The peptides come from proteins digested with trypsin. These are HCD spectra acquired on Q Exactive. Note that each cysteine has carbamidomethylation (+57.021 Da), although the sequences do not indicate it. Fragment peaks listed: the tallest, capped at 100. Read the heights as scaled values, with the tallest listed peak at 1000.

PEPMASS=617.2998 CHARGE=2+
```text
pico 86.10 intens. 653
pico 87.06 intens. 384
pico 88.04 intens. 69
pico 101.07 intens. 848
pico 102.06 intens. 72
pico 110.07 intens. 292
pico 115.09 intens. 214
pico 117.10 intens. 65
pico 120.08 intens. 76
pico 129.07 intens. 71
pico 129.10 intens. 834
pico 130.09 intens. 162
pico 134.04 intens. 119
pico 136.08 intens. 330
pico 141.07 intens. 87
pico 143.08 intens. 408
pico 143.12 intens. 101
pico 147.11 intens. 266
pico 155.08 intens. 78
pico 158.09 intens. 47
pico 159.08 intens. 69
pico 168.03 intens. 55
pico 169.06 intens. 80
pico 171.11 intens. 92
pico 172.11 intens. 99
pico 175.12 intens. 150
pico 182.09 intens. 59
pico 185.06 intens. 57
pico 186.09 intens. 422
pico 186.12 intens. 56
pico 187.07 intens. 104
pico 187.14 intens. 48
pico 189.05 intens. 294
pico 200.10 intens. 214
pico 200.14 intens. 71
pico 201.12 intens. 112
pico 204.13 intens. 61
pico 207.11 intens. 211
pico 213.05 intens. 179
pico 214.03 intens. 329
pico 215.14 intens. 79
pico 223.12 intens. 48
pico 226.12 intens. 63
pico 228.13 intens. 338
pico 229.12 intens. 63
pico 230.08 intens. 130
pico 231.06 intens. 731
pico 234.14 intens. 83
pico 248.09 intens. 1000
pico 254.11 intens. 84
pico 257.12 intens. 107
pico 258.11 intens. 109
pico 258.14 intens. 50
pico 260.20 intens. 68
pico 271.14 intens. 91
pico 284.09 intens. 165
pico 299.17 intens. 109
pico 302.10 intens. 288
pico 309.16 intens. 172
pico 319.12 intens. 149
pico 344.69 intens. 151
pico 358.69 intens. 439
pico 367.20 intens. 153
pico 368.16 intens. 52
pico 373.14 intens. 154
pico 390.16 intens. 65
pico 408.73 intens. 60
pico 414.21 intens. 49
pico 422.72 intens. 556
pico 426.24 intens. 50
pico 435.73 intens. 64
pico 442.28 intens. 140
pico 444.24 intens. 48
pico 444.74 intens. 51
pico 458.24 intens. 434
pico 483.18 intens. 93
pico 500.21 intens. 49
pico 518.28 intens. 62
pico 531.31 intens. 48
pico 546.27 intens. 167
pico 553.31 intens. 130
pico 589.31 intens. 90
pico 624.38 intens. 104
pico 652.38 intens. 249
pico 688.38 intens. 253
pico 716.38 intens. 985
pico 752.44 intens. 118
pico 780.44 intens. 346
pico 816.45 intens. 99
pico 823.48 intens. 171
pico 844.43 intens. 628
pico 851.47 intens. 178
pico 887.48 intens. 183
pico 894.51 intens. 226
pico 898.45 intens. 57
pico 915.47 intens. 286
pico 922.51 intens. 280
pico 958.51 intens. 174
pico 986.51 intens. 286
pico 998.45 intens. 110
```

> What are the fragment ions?
86.10 (Imm-L/I) | 87.06 (Imm-N) | 88.04 (Imm-D) | 101.07 (Imm-Q) | 102.06 (Imm-E) | 134.04 (y1) | 230.08 (y2-H2O) | 231.06 (y2-NH3) | 248.09 (y2) | 257.12 (internal AAN) | 271.14 (internal QAA) | 299.17 (internal AVQ) | 302.10 (y3-NH3) | 309.16 (b5^2) | 319.12 (y3) | 358.69 (b6^2) | 373.14 (y4-NH3) | 390.16 (y4) | 414.21 (b7-NH3^2) | 422.72 (b7^2) | 458.24 (b8^2) | 500.21 (y5-H2O) | 518.28 (a4) | 546.27 (b4) | 553.31 (b5-CH4SO) | 652.38 (b6-CH4SO) | 688.38 (a6) | 716.38 (b6) | 780.44 (b7-CH4SO) | 844.43 (b7) | 851.47 (b8-CH4SO) | 887.48 (a8) | 898.45 (b8-NH3) | 915.47 (b8) | 922.51 (b9-CH4SO) | 958.51 (a9) | 986.51 (b9)

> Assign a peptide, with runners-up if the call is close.
M[Oxidation]RELAVQAAND
Estimated confidence: secure

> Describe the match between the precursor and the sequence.
That is an error of +2.5 ppm, since the calculated m/z is 617.2982.

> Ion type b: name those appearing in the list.
b4, b5, b6, b7, b8 and b9.